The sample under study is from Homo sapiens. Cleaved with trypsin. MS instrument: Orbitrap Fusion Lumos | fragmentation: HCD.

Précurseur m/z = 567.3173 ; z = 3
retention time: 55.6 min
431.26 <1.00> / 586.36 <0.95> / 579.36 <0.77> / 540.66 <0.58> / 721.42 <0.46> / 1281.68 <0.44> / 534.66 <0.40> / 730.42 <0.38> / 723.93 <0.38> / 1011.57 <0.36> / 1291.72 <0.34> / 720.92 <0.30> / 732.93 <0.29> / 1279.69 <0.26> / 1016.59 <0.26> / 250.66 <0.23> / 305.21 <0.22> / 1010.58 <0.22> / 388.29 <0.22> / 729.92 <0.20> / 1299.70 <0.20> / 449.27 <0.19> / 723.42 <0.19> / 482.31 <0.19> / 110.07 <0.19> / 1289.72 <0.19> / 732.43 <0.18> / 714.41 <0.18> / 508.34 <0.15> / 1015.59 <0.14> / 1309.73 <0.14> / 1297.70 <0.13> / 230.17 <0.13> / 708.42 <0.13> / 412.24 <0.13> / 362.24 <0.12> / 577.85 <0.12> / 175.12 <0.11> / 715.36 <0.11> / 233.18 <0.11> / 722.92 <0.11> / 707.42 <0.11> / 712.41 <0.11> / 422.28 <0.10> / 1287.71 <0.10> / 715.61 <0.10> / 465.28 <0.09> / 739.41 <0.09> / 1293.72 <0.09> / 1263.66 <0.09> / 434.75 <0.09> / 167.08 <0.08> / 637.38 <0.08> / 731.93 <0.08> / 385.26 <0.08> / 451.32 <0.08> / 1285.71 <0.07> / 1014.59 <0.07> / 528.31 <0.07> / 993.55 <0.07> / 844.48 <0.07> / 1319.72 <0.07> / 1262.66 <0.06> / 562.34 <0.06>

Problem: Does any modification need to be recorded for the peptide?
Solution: Yes, as follows: a TMTpro tag on the N-terminus, phosphorylation on S2 and a TMTpro tag on K10.

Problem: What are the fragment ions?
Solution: 305.21 (whole tag), 362.24 (b1), 431.26 (b2-H3PO4), 451.32 (y1), 508.34 (y2), 528.31 (b3-H3PO4), 534.66 (precursor-H3PO4+++), 577.85 (y8-NH3++), 586.36 (y8++), 637.38 (y3), 708.42 (y4)

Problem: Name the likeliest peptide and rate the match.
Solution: [TMTpro]-GS[Phospho]PPLRAEGK[TMTpro] (99%)